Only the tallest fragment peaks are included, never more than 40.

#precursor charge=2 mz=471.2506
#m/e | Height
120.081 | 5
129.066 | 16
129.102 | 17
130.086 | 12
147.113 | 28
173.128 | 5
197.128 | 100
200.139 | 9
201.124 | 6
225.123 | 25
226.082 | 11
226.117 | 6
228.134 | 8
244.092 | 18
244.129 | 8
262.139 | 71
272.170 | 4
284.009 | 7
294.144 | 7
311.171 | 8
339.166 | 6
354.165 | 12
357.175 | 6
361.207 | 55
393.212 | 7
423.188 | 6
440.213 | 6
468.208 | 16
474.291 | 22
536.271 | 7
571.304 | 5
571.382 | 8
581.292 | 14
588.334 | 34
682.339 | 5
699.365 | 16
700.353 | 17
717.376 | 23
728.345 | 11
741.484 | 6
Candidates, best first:
#1 [Gln->pyro-Glu]-QIENIVDK (0.99)
Mods: cyclisation to pyroglutamate on the N-terminus | Monoisotopic mass: 940.4866 Da | Matched intensity: 83% | Bonds covered: 6 of 7 | Protein's organism: Homo sapiens | Neutral mass: 940.487 Da
Interpreted peaks: 129.102 y_1-H2O; 130.086 y_1-NH3; 147.113 y_1; 197.128 a_2; 200.139 internal NI-CO; 225.123 b_2; 226.082 internal EN-H2O; 228.134 internal NI; 244.092 internal EN; 244.129 y_2-H2O; 262.139 y_2; 339.166 internal IEN-H2O; 354.165 b_3; 357.175 internal IEN; 361.207 y_3; 440.213 a_4; 468.208 b_4; 474.291 y_4; 571.304 y_5-NH3; 581.292 b_5; 588.334 y_5; 699.365 y_6-H2O; 700.353 y_6-NH3; 717.376 y_6

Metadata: The sample was prepared from Homo sapiens. The digest was prepared with trypsin. Fragmentation type: HCD.